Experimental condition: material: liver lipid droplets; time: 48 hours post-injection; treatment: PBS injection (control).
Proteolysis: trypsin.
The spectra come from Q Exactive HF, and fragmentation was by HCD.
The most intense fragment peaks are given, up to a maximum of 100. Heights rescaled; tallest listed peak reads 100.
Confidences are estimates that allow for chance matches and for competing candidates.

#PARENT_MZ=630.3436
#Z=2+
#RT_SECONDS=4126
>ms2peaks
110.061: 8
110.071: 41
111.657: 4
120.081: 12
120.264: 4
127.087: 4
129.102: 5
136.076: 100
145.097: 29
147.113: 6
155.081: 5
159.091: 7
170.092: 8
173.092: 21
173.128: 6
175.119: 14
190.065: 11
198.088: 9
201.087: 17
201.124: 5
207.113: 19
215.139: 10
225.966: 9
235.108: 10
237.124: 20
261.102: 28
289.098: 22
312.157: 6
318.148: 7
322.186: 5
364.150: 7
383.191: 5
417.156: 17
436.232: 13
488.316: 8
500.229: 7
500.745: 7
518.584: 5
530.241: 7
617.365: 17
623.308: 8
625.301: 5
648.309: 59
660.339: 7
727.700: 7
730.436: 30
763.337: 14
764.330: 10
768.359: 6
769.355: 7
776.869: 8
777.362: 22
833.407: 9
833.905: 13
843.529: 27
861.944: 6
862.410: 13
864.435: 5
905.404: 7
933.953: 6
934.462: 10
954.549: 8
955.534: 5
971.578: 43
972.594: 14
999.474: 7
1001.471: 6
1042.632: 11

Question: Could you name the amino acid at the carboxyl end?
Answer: Residue: arginine (R).

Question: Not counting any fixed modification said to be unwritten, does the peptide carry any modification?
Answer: Yes, the peptide bears carbamidomethylation on the N-terminus and carbamidomethylation on C1.

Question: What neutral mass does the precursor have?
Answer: 1258.673 Da, the result of (m/z minus 1.00728) times 2.

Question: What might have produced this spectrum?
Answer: (cam)-C(cam)AQLLESLIR
Est. probability: 0.90

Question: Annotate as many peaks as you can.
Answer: y1 = 175.119 | a1 = 190.065 | a2 = 261.102 | b2 = 289.098 | b3 = 417.156 | y4 = 488.316 | b4 = 530.241 | y5 = 617.365 | b5-H2O = 625.301 | y6 = 730.436 | y7 = 843.529 | y8-NH3 = 954.549 | y8 = 971.578 | y9 = 1042.632